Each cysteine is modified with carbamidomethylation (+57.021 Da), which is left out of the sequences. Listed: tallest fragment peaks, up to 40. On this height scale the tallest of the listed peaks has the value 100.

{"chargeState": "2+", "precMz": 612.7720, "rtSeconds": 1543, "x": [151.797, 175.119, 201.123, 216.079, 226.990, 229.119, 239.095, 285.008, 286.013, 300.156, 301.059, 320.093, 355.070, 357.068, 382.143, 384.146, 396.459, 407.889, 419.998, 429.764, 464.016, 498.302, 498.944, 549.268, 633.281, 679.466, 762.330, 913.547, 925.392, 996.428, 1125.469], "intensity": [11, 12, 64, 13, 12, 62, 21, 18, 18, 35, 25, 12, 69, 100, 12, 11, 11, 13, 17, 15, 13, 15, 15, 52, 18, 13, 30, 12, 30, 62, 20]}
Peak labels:
- a2, 201.123
- b2, 229.119
- b3, 300.156
- y5, 633.281
- y6, 762.330
- y7, 925.392
- y8, 996.428
- y9, 1125.469
Assignment: VEAYEEDQNK (high)
Mods: none | Formula: C51H77N13O22 | Monoisotopic mass: 1223.5306 Da | Matched intensity: 39% | Bonds covered: 5 of 9 | Taxon: Aquifex aeolicus | Measured neutral mass: 1223.529 Da

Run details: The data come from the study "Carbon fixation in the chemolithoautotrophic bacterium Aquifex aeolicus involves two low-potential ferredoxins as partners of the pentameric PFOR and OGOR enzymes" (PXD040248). Sample species: Aquifex aeolicus. Sample conditions: strain: VF5; material: cells; medium: SME mineral medium with thiosulfate under H2/CO2; time: late exponential phase; extract: total protein extract (5% SDS), S-Trap digestion. enzyme=trypsin. The mass spectrometer used was Q Exactive, with HCD as the fragmentation method.